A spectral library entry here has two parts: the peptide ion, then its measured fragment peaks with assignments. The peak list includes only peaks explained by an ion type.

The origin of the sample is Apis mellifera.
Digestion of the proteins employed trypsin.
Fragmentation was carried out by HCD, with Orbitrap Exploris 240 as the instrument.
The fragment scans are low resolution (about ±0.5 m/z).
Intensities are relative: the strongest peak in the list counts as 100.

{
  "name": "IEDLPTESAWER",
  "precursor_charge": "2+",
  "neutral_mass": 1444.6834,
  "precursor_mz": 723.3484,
  "mz_array": [1204.6, 1203.6, 1088.6, 976.6, 975.6, 957.5, 879.4, 878.5, 777.5, 648.4, 488.4, 443.3, 359.2, 358.2, 286.2, 243.2, 215.2, 175.2, 159.2],
  "intensity_array": [11, 18, 8, 61, 100, 8, 7, 12, 10, 17, 7, 9, 20, 87, 10, 41, 50, 18, 12],
  "label": ["y10 13C", "y10", "y9", "y8 13C", "y8", "y8-H2O", "y7 13C", "y7", "y6", "y5", "y8²⁺", "a4", "b3 13C", "b3", "y2-H2O", "b2", "a2", "y1", "immonium W"]
}
Match confidence: near certain, 99%

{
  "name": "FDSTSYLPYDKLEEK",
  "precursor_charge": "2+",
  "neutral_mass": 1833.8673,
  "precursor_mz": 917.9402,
  "mz_array": [1134.7, 1022.6, 1021.6, 646.4, 518.3, 350.2, 332.2, 276.2, 263.1, 258.2, 235.1, 147.2],
  "intensity_array": [22, 50, 100, 30, 21, 27, 24, 17, 40, 33, 34, 26],
  "label": ["y9", "y8 13C", "y8", "y5", "y4", "b3", "b3-H2O", "y2", "b2", "y2-H2O", "a2", "y1"]
}
Match confidence: near certain, 99%

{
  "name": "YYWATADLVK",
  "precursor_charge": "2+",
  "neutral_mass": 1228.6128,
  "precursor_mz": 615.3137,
  "mz_array": [717.4, 685.4, 545.3, 474.3, 359.2, 327.2, 299.2, 246.3, 228.2, 159.2, 147.2, 130.2, 129.2],
  "intensity_array": [19, 25, 17, 12, 32, 17, 100, 15, 21, 81, 29, 25, 23],
  "label": ["y7", "b5", "y5", "y4", "y3", "b2", "a2", "y2", "y2-H2O", "immonium W", "y1", "y1-NH3", "y1-H2O"]
}
Match confidence: near certain, 99%

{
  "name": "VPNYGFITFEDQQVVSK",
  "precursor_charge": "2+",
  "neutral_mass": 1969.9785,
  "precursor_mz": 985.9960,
  "mz_array": [1180.6, 749.4, 671.4, 446.3, 432.3, 333.3, 311.2, 234.3, 216.1, 197.2, 169.2, 147.2],
  "intensity_array": [30, 26, 24, 48, 48, 48, 42, 100, 32, 35, 52, 40],
  "label": ["y10", "y13²⁺", "y6-NH3", "a4", "y4", "y3", "b3", "y2", "y2-H2O", "b2", "a2", "y1"]
}
Match confidence: near certain, 99%